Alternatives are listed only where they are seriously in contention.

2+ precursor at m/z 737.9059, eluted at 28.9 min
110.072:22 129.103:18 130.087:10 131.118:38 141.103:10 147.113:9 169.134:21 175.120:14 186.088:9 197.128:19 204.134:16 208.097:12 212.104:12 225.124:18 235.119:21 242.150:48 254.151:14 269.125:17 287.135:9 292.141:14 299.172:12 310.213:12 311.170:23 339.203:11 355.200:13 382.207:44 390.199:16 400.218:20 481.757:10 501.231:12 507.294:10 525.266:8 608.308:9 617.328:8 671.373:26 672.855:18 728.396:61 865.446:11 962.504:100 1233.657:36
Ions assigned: 147.11 (y1), 390.20 (y3), 728.40 (y6), 865.45 (y7), 962.50 (y8), 481.76 (y8++), 1233.66 (y11), 617.33 (y11++), 242.15 (b2), 299.17 (b3), 400.22 (b4), 129.10 (y1-H2O), 130.09 (y1-NH3), 501.23 (y4-NH3), 672.86 (y12-NH3++), 225.12 (b2-NH3), 382.21 (b4-H2O), 186.09 (internal-QG), 235.12 (internal-PH), 269.13 (internal-QGT-H2O), 287.14 (internal-QGT), 339.20 (internal-PIQ), 110.07 (H immonium)
Peptide matches:
- IQGTIPHPIQGE[Carbamidomethyl]K [75%]

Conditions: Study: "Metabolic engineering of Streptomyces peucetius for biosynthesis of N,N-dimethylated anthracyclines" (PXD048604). The sample comes from Streptomyces peucetius subsp. caesius. Digestion of the proteins employed trypsin. Measured on Q Exactive HF (HCD).